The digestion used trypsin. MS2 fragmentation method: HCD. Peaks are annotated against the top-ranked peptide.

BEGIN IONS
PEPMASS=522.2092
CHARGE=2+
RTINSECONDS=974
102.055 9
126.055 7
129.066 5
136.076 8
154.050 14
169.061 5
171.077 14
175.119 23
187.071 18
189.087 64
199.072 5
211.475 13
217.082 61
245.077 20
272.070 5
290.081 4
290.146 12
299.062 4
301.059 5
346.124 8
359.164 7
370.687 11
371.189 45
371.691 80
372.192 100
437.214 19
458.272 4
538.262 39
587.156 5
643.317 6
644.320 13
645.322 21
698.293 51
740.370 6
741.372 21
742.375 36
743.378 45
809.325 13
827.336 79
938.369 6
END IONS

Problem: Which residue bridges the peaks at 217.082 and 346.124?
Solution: The spacing of 129.042 matches glutamate (E), whose residue mass is 129.043.

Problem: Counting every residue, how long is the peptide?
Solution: 8 residues long.

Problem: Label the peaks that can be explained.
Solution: 175.12 y1 +R | 290.15 y2 +D | 437.21 y3 +F | 538.26 y4 +T | 698.29 y5 +C(cam) | 827.34 y6 +E | 217.08 b2 +SE | 346.12 b3 +E | 809.33 y6-18 | 938.37 y7-18 | 199.07 b2-18 | 189.09 a2 | 272.07 int EC(cam)-18 | 290.08 int EC(cam) | 102.06 E immonium

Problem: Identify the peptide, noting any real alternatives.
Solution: SEEC(cam)TFDR
Conf.: 0.99

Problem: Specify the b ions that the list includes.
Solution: b2 and b3.

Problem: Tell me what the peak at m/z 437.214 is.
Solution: Peak at m/z 437.214, assigned y3: the last 3 residues (FDR), charge 1+.

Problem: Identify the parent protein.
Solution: Laminin subunit gamma-3 (LAMC3, Q9Y6N6), residues 333 to 340.